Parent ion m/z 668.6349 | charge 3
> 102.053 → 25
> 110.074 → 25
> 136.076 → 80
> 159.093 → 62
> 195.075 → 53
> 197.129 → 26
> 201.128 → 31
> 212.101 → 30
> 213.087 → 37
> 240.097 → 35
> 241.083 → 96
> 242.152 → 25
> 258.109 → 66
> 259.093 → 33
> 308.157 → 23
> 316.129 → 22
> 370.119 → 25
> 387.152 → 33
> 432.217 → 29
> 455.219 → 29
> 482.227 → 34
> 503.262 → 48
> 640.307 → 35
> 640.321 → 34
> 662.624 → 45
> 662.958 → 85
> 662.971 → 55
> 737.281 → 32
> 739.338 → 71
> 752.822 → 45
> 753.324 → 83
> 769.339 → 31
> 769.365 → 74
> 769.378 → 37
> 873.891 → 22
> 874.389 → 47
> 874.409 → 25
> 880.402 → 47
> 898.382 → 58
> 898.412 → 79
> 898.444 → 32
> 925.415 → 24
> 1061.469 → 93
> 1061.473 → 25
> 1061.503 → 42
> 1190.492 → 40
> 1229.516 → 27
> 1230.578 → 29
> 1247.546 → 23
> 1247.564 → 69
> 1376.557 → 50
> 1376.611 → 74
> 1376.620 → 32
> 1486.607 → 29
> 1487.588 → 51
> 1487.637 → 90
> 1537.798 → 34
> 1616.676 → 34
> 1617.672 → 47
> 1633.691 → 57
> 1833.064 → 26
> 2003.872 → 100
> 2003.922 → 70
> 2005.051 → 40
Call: QEEIQEWYEEHAREQ (99%)
Elemental formula: C86H122N24O32
Theoretical neutral mass: 2002.8657 Da
Explained intensity: 57%
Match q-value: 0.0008
Source protein: Two pore channel protein 1 (TPCN1, Q9ULQ1)
Species: Homo sapiens
Neutral mass: 2002.883 Da
Assignments: imm(E) (102.053) | imm(H) (110.074) | imm(Y) (136.076) | imm(W) (159.093) | b2-H2O (240.097) | b2-NH3 (241.083) | internal-IQ (242.152) | b2 (258.109) | y2-NH3 (259.093) | internal-EW (316.129) | b3-NH3 (370.119) | b3 (387.152) | y3 (432.217) | b4-H2O (482.227) | y4 (503.262) | y5 (640.321) | p-H2O³⁺ (662.624) | p-NH3³⁺ (662.958) | b6-H2O (739.338) | y11²⁺ (752.822) | y6 (769.365) | y13²⁺ (873.891) | y7-H2O (880.402) | y7 (898.412) | b7-H2O (925.415) | y8 (1061.469) | y9-H2O (1229.516) | y9 (1247.546) | y10 (1376.611) | y11-H2O (1486.607) | y11-H2O M+1 (1487.588) | y11-NH3 (1487.637) | p (2003.872)

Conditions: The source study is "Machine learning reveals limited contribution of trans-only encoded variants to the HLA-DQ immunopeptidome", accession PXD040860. The sample analysed here came from Homo sapiens. The sample: run type: fraction series; strain: IHW09061; material: HLA-homozygous B lymphoblastoid cells; medium: RPMI with 15% fetal bovine serum and sodium pyruvate; extract: HLA-DQ-bound peptides (SPVL3 antibody affinity eluate); fraction: RP-HPLC fraction 21. Undigested sample; no protease applied. MS used: TripleTOF 5600.